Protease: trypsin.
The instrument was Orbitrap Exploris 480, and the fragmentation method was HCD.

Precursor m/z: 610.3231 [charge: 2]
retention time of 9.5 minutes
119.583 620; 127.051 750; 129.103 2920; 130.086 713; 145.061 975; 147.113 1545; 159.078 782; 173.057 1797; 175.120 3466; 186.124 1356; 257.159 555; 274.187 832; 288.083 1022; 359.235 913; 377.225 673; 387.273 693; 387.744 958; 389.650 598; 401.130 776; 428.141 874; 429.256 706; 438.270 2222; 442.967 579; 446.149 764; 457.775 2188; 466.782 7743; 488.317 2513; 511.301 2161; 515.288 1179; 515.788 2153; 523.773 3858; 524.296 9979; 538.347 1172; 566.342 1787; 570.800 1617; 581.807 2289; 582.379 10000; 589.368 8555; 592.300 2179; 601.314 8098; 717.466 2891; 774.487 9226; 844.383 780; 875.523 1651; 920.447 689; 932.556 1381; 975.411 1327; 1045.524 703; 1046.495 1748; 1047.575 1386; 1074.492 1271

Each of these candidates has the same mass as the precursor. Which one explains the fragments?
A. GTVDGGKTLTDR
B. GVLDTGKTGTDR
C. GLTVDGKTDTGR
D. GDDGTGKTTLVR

D.

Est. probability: 99%
Peak assignments: {"y1": 175.120, "y2": 274.187, "y3": 387.273, "y4": 488.317, "y5": 589.368, "y6": 717.466, "y6++": 359.235, "y7": 774.487, "y7++": 387.744, "y8": 875.523, "y8++": 438.270, "y9": 932.556, "y9++": 466.782, "y10": 1047.575, "y10++": 524.296, "y11++": 581.807, "b2": 173.057, "b3": 288.083, "b5": 446.149, "b11": 1045.524, "y2-NH3": 257.159, "y9-H2O++": 457.775, "y10-H2O++": 515.288, "y10-NH3++": 515.788, "b5-H2O": 428.141, "a2": 145.061, "p-H2O++": 601.314, "internal-GT": 159.078, "internal-GK": 186.124}